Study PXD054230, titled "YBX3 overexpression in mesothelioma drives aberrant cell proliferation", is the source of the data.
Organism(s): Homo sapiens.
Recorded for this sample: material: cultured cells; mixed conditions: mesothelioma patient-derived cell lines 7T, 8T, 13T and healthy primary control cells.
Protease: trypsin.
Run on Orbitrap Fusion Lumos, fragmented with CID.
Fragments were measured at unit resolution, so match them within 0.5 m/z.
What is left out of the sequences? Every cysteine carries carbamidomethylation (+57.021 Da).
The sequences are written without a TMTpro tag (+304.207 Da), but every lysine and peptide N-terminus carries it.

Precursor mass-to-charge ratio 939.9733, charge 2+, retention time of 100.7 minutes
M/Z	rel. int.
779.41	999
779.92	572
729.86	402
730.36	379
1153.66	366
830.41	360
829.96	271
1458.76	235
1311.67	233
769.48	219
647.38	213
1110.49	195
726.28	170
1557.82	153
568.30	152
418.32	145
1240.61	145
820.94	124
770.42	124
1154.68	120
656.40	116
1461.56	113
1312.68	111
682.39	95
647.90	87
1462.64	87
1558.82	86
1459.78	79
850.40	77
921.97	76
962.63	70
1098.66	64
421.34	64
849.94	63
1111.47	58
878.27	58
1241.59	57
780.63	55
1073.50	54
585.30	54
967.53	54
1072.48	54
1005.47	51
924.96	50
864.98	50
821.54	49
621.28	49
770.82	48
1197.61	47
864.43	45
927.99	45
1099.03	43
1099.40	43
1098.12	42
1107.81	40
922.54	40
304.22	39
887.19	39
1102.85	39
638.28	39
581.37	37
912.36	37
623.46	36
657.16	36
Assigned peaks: b7 (1153.66), b10 (1458.76), b9 (1311.67), b4 (769.48), y10 (1110.49), y7 (726.28), b11 (1557.82), y5 (568.30), b1 (418.32), b8 (1240.61), b4 M+1 (770.42), b7 M+1 (1154.68), y13 (1461.56), b9 M+1 (1312.68), b3 (682.39), y13 M+1 (1462.64), b11 M+1 (1558.82), b10 M+1 (1459.78), y4 (421.34), y10 M+1 (1111.47), b8 M+1 (1241.59), b6 (967.53), y6-H2O (621.28), y11 (1197.61), y3-H2O (304.22), b2 (581.37), y8 (912.36)
Suggested sequence: IYTSPTWSAFVTDS
Match probability: 99%
Molecular formula: C81[13C]7H128N16[15N]2O27
Monoisotopic mass: 1877.9372 Da
Error: -2.7 ppm
Protein: Galectin-3-binding protein (LGALS3BP, Q08380)
Taxon: Homo sapiens
Precursor neutral mass: 1877.932 Da
Termini: one end was not made by the enzyme
Stretches of unproven order: P5-T6, T12-S14